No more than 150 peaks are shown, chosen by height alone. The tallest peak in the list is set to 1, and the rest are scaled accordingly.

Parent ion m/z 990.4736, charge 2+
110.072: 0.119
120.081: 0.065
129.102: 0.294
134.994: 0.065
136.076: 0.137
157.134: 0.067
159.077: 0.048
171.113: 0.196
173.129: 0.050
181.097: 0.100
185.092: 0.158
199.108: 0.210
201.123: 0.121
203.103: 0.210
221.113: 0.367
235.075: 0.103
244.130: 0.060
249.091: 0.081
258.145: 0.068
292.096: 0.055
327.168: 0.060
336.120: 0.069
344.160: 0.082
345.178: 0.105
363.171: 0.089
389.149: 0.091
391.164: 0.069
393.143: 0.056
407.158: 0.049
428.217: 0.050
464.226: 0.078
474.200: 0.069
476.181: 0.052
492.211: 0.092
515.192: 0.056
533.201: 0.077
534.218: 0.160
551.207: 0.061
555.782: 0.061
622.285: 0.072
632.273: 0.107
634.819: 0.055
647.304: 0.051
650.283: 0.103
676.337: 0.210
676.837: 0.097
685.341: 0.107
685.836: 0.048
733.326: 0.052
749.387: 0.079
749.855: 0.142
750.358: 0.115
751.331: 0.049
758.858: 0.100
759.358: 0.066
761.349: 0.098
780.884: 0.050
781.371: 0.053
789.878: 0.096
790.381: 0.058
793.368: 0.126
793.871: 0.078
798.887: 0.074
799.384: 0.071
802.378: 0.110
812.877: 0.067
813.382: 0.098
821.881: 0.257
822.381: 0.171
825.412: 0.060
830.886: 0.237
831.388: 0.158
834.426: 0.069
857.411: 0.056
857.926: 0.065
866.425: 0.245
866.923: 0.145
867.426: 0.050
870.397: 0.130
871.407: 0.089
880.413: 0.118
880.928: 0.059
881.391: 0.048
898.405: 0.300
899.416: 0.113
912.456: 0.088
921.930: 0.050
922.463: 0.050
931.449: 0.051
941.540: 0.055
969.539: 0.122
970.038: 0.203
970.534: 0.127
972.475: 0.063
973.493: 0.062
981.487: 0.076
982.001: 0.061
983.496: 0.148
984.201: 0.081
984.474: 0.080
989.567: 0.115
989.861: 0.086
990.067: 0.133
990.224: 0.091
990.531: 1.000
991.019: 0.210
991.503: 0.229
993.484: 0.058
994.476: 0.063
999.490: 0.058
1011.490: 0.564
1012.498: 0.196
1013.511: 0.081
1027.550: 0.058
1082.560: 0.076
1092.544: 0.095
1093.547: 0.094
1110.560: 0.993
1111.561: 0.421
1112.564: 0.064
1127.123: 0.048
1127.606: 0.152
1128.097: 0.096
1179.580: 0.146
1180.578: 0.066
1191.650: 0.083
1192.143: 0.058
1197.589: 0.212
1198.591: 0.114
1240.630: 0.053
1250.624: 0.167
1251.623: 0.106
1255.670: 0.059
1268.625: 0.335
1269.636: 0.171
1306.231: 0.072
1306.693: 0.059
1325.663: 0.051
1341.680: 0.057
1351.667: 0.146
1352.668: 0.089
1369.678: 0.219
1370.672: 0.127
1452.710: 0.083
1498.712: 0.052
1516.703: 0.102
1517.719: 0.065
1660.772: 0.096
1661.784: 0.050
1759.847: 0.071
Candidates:
1. PTYGDLNHLVSATM[Oxidation]SGVTT (99%)
Elemental formula: C84H134N22O31S | Error: +1.0 ppm | Intensity explained: 61% | Bond coverage: 15 of 18 | Neutral mass: 1978.933 Da | Stretches of unproven order: P1-T2, Y3-G4
Identified fragments:
* 110.072 = Imm-H
* 136.076 = Imm-Y
* 159.077 = int(SA)
* 171.113 = a2
* 173.129 = int(VT-CO)
* 181.097 = b2-H2O
* 199.108 = b2
* 201.123 = int(VT)
* 203.103 = y2-H2O
* 221.113 = y2
* 235.075 = int(M[Oxidation]S)
* 244.130 = int(SGV)
* 249.091 = int(TM[Oxidation])
* 258.145 = int(VSA)
* 292.096 = int(M[Oxidation]SG)
* 336.120 = int(YGD)
* 344.160 = b3-H2O
* 345.178 = int(SGVT)
* 391.164 = int(M[Oxidation]SGV)
* 393.143 = int(TM[Oxidation]SG)
* 407.158 = int(SATM[Oxidation])
* 534.218 = b5
* 555.782 = b10²⁺
* 634.819 = b12²⁺
* 647.304 = b6
* 676.337 = b13-H2O²⁺
* 676.837 = b13-H2O²⁺ isotope
* 685.341 = b13²⁺
* 749.855 = b14-H2O²⁺
* 750.358 = b14-H2O²⁺ isotope
* 758.858 = b14²⁺
* 759.358 = b14²⁺ isotope
* 761.349 = b7
* 781.371 = y15²⁺
* 793.368 = b15-H2O²⁺
* 793.871 = b15-H2O²⁺ isotope
* 802.378 = b15²⁺
* 821.881 = b16-H2O²⁺
* 822.381 = b16-H2O²⁺ isotope
* 830.886 = b16²⁺
* 831.388 = b16²⁺ isotope
* 870.397 = y9
* 871.407 = y9 isotope
* 880.413 = b17²⁺
* 881.391 = b8-NH3
* 898.405 = b8
* 899.416 = b8 isotope
* 921.930 = b18-H2O²⁺
* 983.496 = a9
* 993.484 = b9-H2O
* 994.476 = b9-NH3
* 1011.490 = b9
* 1012.498 = b9 isotope
* 1082.560 = a10
* 1092.544 = b10-H2O
* 1093.547 = b10-H2O isotope
* 1110.560 = b10
* 1111.561 = b10 isotope
* 1112.564 = b10 2nd isotope
* 1179.580 = b11-H2O
* 1180.578 = b11-H2O isotope
* 1197.589 = b11
* 1198.591 = b11 isotope
* 1240.630 = a12
* 1250.624 = b12-H2O
* 1251.623 = b12-H2O isotope
* 1268.625 = b12
* 1269.636 = b12 isotope
* 1341.680 = a13
* 1351.667 = b13-H2O
* 1352.668 = b13-H2O isotope
* 1369.678 = b13
* 1370.672 = b13 isotope
* 1452.710 = b14-CH4SO
* 1498.712 = b14-H2O
* 1516.703 = b14
* 1517.719 = b14 isotope
* 1660.772 = b16
* 1661.784 = b16 isotope
* 1759.847 = b17

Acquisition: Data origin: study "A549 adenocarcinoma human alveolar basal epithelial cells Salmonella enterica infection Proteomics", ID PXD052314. Organisms in this study: Escherichia coli and Homo sapiens. A549 cells infected with Salmonella enterica; MAPP proteasome-peptide isolation, proteasome pull-down and whole-cell extract; trypsin digestion for shotgun; label-free LC-MS/MS on Orbitrap Exploris 480. Recorded for this sample: strain: A549; material: cells. No protease step here; the peptides were measured undigested. Spectra were acquired by HCD fragmentation; the instrument was Orbitrap Exploris 480.